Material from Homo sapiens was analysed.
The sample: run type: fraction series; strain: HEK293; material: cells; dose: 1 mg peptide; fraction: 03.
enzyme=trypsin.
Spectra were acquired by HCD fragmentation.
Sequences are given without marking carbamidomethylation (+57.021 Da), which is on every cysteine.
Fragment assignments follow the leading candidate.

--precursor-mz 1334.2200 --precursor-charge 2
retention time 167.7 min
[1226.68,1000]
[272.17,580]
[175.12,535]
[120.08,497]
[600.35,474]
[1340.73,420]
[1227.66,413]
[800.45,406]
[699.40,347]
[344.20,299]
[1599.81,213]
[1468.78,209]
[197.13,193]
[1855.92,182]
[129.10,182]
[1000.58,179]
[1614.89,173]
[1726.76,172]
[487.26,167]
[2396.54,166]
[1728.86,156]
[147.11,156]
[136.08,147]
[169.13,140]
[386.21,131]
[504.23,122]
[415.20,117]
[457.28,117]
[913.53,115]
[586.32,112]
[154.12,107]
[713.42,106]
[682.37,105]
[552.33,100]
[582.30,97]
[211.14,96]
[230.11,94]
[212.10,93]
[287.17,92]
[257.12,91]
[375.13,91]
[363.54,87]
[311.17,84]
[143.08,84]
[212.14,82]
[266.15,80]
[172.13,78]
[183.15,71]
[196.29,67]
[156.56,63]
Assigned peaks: imm. F at 120.08 | int. PV-CO at 169.13 | y1 at 175.12 | int. LP-CO at 183.15 | int. PV at 197.13 | int. LP at 211.14 | int. NP at 212.10 | int. QQ at 257.12 | y2 at 272.17 | y3 at 386.21 | int. LPVF at 457.28 | y4 at 487.26 | b5 at 552.33 | y5 at 600.35 | b6-NH3 at 682.37 | b6 at 699.40 | y6 at 713.42 | y7 at 800.45 | y8 at 913.53 | y9 at 1000.58 | y11 at 1226.68 | y12 at 1340.73 | y13 at 1468.78 | y14 at 1599.81 | y16 at 1855.92
Best match: LQ[Deamidated]LPVFLQQMQNPESLSILTNPR (80%); else LQLPVFLQQMQNPESLSILTNPR with an M+1 precursor (5%)
Protein: Ubiquilin-4 (UBQLN4, Q9NRR5)